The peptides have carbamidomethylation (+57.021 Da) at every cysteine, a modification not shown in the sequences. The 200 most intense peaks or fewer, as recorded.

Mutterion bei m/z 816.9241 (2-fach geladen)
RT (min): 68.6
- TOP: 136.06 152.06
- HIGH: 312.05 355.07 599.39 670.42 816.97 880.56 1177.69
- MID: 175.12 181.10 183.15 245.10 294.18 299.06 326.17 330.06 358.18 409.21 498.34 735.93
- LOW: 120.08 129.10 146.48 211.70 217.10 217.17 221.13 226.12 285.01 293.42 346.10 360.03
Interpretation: M[Oxidation]PLDLS[Phospho]PLATPIIR
How sure: 0.99
Modified residues: oxidation on M1 and phosphorylation on S6
Intensity explained: 32%
Protein: Cyclic AMP-dependent transcription factor ATF-2 (ATF2, P15336)
Location: 107-120
Organism: Homo sapiens
Measured neutral mass: 1631.834 Da
Labelled peaks: 175.12 = y(1); 181.10 = b(2)-CH4SO; 217.10 = a(2); 245.10 = b(2); 294.18 = b(3)-CH4SO; 326.17 = internal PLD; 358.18 = b(3); 409.21 = b(4)-CH4SO; 498.34 = y(4); 599.39 = y(5); 670.42 = y(6); 880.56 = y(8); 1177.69 = y(11)-H3PO4

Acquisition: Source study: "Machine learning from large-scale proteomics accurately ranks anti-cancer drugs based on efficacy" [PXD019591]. The sample was prepared from Homo sapiens. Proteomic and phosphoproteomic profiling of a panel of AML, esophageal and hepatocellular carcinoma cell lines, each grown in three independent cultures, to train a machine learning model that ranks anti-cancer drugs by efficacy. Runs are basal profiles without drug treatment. Experimental condition: material: cancer cell line. Proteins were subjected to digestion with trypsin. Which instrument? Q Exactive Plus.